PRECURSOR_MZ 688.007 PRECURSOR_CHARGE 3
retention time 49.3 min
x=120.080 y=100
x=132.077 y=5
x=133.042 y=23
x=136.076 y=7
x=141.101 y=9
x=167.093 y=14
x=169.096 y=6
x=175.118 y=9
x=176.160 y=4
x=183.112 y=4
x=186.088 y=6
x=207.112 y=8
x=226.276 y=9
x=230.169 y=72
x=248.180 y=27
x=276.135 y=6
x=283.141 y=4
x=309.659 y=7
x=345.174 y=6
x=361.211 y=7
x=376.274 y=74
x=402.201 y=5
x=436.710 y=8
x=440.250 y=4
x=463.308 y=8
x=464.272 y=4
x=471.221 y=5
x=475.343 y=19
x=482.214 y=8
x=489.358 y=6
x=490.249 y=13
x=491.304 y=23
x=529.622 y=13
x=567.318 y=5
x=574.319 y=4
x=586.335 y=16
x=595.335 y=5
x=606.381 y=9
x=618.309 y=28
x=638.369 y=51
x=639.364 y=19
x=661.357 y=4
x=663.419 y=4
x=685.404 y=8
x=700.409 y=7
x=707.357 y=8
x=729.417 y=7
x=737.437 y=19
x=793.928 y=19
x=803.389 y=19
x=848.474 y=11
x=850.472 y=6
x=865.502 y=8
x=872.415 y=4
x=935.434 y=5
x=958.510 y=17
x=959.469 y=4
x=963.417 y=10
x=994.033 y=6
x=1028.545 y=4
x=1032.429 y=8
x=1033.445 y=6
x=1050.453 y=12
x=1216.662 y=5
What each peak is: y1 at 376.274, y2 at 491.304, y3 at 638.369, y4 at 737.437, y5 at 865.502, b1 at 361.211, b2 at 490.249, b3 at 618.309, b5 at 803.389, b6 at 963.417, b7 at 1050.453, y5-NH3 at 848.474, internal-AN at 186.088, internal-FQ at 276.135, imm(F) at 120.080, imm(C(cam)) at 133.042, cleaved tag at 230.169
First choice: [+229.1629]-MEQANC[+57.0215]SFQVFDK[+229.1629]
Certainty: 0.99
Modifications: a TMT 6/10/11-plex tag on the N-terminus, carbamidomethylation on C6 and a TMT 6/10/11-plex tag on K13; Chemical formula: C84[13C]8H142N20[15N]2O27S2; Bond coverage: 11 of 12; Taxon: Homo sapiens; Measured neutral mass: 2060.999 Da; Residues the ladder does not order: A4-N5

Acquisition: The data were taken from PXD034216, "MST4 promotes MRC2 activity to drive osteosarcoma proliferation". The sample originates from Homo sapiens. Conditions of this sample: strain: SaOS-2; material: osteosarcoma cells; tmt mix: MST4 overexpression and empty vector control, three replicates each. Peptides were produced with trypsin as the protease. Precursors were fragmented using HCD; instrument: Orbitrap Fusion.